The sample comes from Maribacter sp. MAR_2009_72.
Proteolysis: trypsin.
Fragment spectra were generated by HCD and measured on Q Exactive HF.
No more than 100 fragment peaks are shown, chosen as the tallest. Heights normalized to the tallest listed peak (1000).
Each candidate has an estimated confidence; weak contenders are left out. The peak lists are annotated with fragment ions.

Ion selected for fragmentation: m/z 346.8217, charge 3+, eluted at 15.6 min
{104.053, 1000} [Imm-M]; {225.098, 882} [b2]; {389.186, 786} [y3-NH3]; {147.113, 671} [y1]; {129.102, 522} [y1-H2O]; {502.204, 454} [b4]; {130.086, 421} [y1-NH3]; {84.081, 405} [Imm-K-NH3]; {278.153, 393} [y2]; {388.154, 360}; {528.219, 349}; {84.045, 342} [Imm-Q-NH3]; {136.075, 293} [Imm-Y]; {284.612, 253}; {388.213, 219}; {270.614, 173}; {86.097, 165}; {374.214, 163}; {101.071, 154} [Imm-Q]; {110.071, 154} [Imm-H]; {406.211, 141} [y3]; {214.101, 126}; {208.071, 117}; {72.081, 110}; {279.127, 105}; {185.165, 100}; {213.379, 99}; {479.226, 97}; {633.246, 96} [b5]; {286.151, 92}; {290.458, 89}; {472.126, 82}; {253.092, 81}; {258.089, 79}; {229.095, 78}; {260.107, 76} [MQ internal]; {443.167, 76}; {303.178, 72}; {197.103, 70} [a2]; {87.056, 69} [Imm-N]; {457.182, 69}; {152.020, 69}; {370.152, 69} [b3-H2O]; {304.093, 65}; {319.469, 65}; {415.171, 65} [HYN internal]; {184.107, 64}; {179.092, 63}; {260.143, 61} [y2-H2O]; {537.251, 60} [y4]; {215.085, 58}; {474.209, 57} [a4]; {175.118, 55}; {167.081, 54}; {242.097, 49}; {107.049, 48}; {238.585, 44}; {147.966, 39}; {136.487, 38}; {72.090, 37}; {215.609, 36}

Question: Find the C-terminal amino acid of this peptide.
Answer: K (lysine).

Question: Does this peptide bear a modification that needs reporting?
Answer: No reportable modification.

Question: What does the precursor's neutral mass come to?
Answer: The m/z less the proton mass (1.00728), all multiplied by 3, is 1037.443 Da.

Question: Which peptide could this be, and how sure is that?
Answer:
  SHYNMQMK 99%